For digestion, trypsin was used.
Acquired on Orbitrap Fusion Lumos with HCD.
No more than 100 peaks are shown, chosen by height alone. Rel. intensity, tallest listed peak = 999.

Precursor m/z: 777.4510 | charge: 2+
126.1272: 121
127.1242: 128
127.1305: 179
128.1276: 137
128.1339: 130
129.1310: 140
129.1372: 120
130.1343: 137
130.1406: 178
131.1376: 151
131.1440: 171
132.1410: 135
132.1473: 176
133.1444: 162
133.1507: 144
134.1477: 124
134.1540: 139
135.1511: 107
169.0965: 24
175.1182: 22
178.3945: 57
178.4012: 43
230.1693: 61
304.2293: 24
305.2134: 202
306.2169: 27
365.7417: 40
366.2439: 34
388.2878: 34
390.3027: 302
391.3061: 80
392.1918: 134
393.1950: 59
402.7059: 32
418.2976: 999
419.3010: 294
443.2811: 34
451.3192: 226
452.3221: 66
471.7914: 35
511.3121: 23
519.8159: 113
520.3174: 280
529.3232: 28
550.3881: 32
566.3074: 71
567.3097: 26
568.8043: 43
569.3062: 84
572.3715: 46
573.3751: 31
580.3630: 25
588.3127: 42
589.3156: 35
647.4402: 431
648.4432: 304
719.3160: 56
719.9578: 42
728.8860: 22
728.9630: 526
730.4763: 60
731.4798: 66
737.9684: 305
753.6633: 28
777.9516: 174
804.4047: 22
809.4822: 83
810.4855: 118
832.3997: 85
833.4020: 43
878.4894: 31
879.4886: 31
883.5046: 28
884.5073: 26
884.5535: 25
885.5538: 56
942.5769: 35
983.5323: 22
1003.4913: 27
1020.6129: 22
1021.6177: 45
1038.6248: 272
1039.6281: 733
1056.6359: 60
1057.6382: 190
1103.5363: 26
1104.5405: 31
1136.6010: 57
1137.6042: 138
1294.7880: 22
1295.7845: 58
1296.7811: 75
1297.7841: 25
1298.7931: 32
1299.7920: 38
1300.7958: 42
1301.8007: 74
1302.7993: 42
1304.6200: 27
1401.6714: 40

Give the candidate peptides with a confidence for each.
(tmtpro)-IPGPGT(ph)PVK(tmtpro) [very strong]

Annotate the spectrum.
418.30,b1
647.44,y3
648.44,y3 iso1
390.30,a1
419.30,b1 iso1
1038.62,y8-98
451.32,y1
305.21,intact tag
127.13,reporter ion
130.14,reporter ion
132.15,reporter ion
131.14,reporter ion
133.14,reporter ion
131.14,reporter ion
133.15,reporter ion
129.13,reporter ion
134.15,reporter ion
128.13,reporter ion
130.13,reporter ion
132.14,reporter ion
128.13,reporter ion
127.12,reporter ion
134.15,reporter ion
126.13,reporter ion
129.14,reporter ion
519.82,y8-98(2+)
135.15,reporter ion
809.48,b6-98
391.31,a1 iso1
452.32,y1 iso1
730.48,y4-98
1136.60,y8
572.37,b3
568.80,y8(2+)
365.74,y4-98(2+)
366.24,y4-98(2+) iso1
550.39,y2
573.38,b3 iso1
306.22,intact tag iso1
884.55,y6-98

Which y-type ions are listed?
y1, y2, y3 and y8.